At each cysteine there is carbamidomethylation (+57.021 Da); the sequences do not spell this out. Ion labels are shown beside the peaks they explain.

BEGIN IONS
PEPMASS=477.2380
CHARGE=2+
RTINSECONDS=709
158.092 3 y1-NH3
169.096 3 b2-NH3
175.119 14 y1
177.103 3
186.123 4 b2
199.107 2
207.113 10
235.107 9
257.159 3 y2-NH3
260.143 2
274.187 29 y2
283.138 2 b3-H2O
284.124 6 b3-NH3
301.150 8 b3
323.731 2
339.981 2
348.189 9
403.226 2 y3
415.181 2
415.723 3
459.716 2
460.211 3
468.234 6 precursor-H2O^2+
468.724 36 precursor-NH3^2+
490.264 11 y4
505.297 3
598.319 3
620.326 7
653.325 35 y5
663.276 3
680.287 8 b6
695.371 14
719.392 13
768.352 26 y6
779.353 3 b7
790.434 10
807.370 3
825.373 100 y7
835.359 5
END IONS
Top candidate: KGDYSEVR (0.99)
Modifications: none | Molecular formula: C40H64N12O15 | Monoisotopic mass: 952.4614 Da | Cleavages seen: 7 of 7 | From protein: Probable DNA double-strand break repair Rad50 ATPase (rad50, O67124) | Protein positions: 968-975 | Protein's organism: Aquifex aeolicus
Likely co-fragmented peptide: YAVDETKK (2+), giving b2 235.107, y4 505.297, y5 620.326, y6 719.392, y7 790.434

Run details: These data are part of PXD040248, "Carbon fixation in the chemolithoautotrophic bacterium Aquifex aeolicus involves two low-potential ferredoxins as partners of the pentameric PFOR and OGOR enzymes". The sample was taken from Aquifex aeolicus. Recorded for this sample: strain: VF5; material: cells; medium: SME mineral medium with H2/CO2 and thiosulfate; time: late exponential phase; extract: soluble fraction. The peptides result from digestion with trypsin. Fragmentation: HCD; instrument: Q Exactive.